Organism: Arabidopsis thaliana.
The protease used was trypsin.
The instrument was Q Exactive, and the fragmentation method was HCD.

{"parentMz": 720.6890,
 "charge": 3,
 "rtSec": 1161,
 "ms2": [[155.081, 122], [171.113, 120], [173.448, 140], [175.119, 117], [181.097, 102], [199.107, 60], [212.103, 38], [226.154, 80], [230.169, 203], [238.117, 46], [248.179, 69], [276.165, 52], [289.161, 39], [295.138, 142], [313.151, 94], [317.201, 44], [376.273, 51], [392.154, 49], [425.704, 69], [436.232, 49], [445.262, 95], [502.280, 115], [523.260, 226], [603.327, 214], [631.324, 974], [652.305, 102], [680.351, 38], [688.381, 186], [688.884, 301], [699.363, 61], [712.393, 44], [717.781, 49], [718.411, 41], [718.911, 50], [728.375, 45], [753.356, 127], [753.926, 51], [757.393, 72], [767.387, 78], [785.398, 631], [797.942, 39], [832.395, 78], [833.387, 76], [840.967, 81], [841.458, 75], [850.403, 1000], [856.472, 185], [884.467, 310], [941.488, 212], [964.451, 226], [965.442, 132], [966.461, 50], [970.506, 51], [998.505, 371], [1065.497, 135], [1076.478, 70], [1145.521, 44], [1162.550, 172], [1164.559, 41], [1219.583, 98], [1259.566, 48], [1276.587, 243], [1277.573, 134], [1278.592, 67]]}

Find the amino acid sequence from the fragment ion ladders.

The uncharged mass of the precursor at m/z 720.6890 (3+) is 2159.045 Da.

In the y series, reading runs from the C-terminus and begins at water plus a proton (19.018):
y1 175.119: +156.101 = R
y2 289.161: +114.042 = N
y3 436.232: +147.071 = F
y4 523.260: +87.028 = S
y5 652.305: +129.045 = E
y6 753.356: +101.051 = T
y7 850.403: +97.047 = P
y8 964.451: +114.048 = N
y9 1065.497: +101.046 = T
y10 1162.550: +97.053 = P
y11 1219.583: +57.033 = G
y12 1276.587: +57.004 = G
Between the last y ion and the whole peptide (MH+): 883.47 = a gap of unknown composition

The b ladder begins at 1.007 (a proton) and is read from the N-terminus:
b1 317.201: +316.194 = S with the terminal +229.16
b2 445.262: +128.061 = Q
b3 502.280: +57.018 = G
b4 631.324: +129.044 = E
b5 728.375: +97.051 = P
b6 785.398: +57.023 = G
b7 884.467: +99.069 = V
b8 941.488: +57.021 = G
b9 998.505: +57.017 = G

The matching sequence is (tmt)-SQGEPGVGGPTNPTESFNR, which has a calculated mass of 2159.045 Da.

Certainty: high
Marked peaks:
* 175.119 = y(1)
* 289.161 = y(2)
* 436.232 = y(3)
* 523.260 = y(4)
* 652.305 = y(5)
* 753.356 = y(6)
* 850.403 = y(7)
* 425.704 = y(7)^2
* 964.451 = y(8)
* 1065.497 = y(9)
* 1162.550 = y(10)
* 1219.583 = y(11)
* 1276.587 = y(12)
* 317.201 = b(1)
* 445.262 = b(2)
* 502.280 = b(3)
* 631.324 = b(4)
* 728.375 = b(5)
* 785.398 = b(6)
* 884.467 = b(7)
* 941.488 = b(8)
* 998.505 = b(9)
* 832.395 = y(7)-H2O
* 833.387 = y(7)-NH3
* 1145.521 = y(10)-NH3
* 1259.566 = y(12)-NH3
* 767.387 = b(6)-H2O
* 603.327 = a(4)
* 856.472 = a(7)
* 155.081 = internal PG
* 171.113 = internal PT-CO
* 181.097 = internal PT-H2O
* 199.107 = internal PT
* 212.103 = internal NP
* 295.138 = internal PTN-H2O
* 313.151 = internal PTN
* 230.169 = cleaved tag